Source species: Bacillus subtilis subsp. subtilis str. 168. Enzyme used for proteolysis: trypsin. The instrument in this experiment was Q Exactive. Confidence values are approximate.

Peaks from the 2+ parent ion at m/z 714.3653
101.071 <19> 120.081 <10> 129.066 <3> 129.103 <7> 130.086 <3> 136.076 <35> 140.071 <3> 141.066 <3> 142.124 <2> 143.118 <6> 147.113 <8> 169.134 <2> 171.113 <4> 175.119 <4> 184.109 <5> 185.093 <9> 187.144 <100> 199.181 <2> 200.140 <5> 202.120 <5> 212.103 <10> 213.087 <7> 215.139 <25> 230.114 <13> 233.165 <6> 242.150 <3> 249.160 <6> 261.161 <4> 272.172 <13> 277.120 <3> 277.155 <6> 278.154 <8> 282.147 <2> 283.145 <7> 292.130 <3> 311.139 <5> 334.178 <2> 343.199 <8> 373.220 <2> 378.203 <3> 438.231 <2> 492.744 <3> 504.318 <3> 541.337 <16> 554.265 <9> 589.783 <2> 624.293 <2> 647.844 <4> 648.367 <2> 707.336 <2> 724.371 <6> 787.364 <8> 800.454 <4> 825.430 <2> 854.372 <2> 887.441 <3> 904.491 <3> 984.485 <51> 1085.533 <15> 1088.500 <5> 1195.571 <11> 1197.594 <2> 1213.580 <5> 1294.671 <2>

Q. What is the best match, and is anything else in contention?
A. TIQTPYGLFEMK
Confidence: firm, 99%

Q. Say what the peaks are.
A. 187.144: a2; 984.485: y8; 136.076: Y immonium; 215.139: b2; 101.071: Q immonium; 1085.533: y9; 230.114: int(QT); 1195.571: y10-H2O; 120.081: F immonium; 212.103: int(QT-H2O); 554.265: y4; 147.113: y1; 343.199: b3; 278.154: y2; 129.103: y1-H2O; 143.118: int(GL-CO); 724.371: y6; 233.165: int(LF-CO); 202.120: int(QT-CO); 1213.580: y10; 261.161: int(LF); 171.113: int(GL); 887.441: y7; 277.120: int(FE); 130.086: y1-NH3; 492.744: y8^2+; 242.150: int(IQ); 707.336: y6-NH3; 334.178: int(YGL)